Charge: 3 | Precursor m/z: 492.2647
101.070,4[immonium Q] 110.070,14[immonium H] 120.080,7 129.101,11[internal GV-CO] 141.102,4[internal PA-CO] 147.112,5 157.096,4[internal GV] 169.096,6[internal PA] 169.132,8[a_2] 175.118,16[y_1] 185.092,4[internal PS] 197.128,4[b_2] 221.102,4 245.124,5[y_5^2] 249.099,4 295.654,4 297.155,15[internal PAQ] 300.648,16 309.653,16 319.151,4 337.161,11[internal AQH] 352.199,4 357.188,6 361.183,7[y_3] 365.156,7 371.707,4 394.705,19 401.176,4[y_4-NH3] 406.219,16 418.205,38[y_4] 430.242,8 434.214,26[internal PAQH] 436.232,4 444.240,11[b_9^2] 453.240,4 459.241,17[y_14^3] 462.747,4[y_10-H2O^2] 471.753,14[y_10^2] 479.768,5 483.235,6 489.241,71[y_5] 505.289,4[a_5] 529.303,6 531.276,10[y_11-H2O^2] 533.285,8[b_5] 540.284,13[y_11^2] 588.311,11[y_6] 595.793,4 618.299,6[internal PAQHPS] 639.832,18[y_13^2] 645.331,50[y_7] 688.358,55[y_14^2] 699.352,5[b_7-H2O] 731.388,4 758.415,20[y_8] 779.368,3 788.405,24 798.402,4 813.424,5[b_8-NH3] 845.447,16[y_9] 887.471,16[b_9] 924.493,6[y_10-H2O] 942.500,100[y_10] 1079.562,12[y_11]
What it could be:
1) VPAQHPSLGVAGGER	very high
Mods: none
Formula: C63H103N21O20
Calculated monoisotopic mass: 1473.7688 Da
Share of listed intensity explained: 78%
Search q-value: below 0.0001

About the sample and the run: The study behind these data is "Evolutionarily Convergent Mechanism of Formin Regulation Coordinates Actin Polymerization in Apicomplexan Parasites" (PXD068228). The sample was sourced from Toxoplasma gondii ME49. The sample: strain: ME49; extract: in-gel tryptic digest. The peptides come from proteins digested with trypsin. The instrument was Orbitrap Eclipse.